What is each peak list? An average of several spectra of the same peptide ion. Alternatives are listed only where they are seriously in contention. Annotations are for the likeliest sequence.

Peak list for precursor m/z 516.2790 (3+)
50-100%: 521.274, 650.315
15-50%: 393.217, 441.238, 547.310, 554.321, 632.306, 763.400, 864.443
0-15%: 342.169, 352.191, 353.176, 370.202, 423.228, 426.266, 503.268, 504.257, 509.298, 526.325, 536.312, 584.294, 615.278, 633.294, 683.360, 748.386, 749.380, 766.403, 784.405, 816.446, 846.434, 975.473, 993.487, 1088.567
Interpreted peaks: 650.315 [y5] | 521.274 [y4] | 763.400 [y6] | 864.443 [y7] | 441.238 [b5] | 632.306 [y5-H2O] | 554.321 [b6] | 393.217 [y3] | 423.228 [b5-H2O] | 683.360 [b7] | 993.487 [y8] | 536.312 [b6-H2O] | 633.294 [y5-NH3] | 766.403 [b8-H2O] | 975.473 [y8-H2O] | 370.202 [b4] | 352.191 [b4-H2O] | 503.268 [y4-H2O] | 353.176 [b4-NH3] | 784.405 [b8] | 846.434 [y7-H2O] | 526.325 [a6]
Best candidate: QAVAALETLEQAFR
Conf.: 99%

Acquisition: The material is from Zea mays. Fragmentation used: CID.